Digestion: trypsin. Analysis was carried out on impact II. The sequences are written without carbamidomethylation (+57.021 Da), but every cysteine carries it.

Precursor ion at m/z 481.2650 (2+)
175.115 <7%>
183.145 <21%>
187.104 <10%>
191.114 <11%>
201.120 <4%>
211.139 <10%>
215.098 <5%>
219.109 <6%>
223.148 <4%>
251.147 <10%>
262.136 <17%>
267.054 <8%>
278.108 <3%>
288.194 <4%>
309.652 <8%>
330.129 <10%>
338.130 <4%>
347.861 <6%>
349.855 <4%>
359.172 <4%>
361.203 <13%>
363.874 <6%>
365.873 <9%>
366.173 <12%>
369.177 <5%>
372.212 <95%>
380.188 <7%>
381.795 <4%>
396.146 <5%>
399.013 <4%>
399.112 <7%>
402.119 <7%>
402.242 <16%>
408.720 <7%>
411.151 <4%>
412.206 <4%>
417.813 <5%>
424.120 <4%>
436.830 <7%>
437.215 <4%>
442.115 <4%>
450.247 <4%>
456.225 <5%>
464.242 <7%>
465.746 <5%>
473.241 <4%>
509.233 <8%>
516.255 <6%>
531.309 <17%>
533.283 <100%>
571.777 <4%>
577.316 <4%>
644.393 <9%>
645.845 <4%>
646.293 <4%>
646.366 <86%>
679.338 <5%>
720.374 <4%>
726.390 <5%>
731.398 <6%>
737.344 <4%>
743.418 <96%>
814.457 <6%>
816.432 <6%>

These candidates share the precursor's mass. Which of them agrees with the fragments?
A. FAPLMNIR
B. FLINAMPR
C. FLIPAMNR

FAPLMNIR, labeled A. Matching the b and y ions to the spectrum gives 7 for A, 1 for B and 1 for C.

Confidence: confident
Assigned peaks:
175.115 → y1
191.114 → a2
219.109 → b2
359.172 → internal-LMN
372.212 → y6++
402.242 → y3
456.225 → internal-PLMN
516.255 → y4-NH3
533.283 → y4
646.366 → y5
726.390 → y6-NH3
743.418 → y6
814.457 → y7